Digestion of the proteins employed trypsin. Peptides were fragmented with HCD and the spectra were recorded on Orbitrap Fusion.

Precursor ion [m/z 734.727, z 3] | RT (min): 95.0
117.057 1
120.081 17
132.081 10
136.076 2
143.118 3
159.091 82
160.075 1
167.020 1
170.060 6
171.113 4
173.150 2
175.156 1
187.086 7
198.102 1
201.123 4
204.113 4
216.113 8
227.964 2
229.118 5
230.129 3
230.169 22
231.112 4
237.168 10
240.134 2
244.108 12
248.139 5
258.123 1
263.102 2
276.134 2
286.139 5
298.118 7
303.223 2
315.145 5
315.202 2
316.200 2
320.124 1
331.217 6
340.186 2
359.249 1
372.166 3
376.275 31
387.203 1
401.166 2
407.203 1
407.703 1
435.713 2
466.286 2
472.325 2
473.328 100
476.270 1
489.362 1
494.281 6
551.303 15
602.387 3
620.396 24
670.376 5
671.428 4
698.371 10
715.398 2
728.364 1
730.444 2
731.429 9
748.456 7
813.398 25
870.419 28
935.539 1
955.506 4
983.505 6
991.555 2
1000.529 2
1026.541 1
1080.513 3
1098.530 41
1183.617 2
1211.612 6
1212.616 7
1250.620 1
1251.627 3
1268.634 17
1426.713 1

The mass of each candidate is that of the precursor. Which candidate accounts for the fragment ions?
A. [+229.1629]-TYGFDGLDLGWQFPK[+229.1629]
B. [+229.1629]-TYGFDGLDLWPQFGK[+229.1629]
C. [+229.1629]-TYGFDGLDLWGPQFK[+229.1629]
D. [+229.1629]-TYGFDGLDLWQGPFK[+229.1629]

Option A: [+229.1629]-TYGFDGLDLGWQFPK[+229.1629]. b and y ions with a match: 16 for A, 11 for B, 12 for C and 12 for D.

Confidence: 98%
Explained peaks:
- imm F, 120.081
- imm Y, 136.076
- int. GL-CO, 143.118
- imm W, 159.091
- int. GL, 171.113
- int. LD-CO, 201.123
- int. GW-CO, 216.113
- int. LD, 229.118
- tag ion, 230.169
- y_2++, 237.168
- int. GW, 244.108
- int. QF-CO, 248.139
- int. FD, 263.102
- int. QF, 276.134
- int. DGL, 286.139
- a_1+, 303.223
- int. WQ, 315.145
- int. GFD, 320.124
- b_1+, 331.217
- y_1-NH3+, 359.249
- int. GWQ, 372.166
- y_1+, 376.275
- int. DGLD, 401.166
- a_2+, 466.286
- y_2+, 473.328
- b_2-H2O+, 476.270
- b_2+, 494.281
- b_3+, 551.303
- y_3-H2O+, 602.387
- y_3+, 620.396
- a_4+, 670.376
- b_4+, 698.371
- y_4-H2O+, 730.444
- y_4-NH3+, 731.429
- y_4+, 748.456
- b_5+, 813.398
- b_6+, 870.419
- a_7+, 955.506
- b_7+, 983.505
- y_6+, 991.555
- b_8-H2O+, 1080.513
- b_8+, 1098.530
- a_9+, 1183.617
- b_9+, 1211.612
- b_9+ iso1, 1212.616
- b_10-H2O+, 1250.620
- b_10+, 1268.634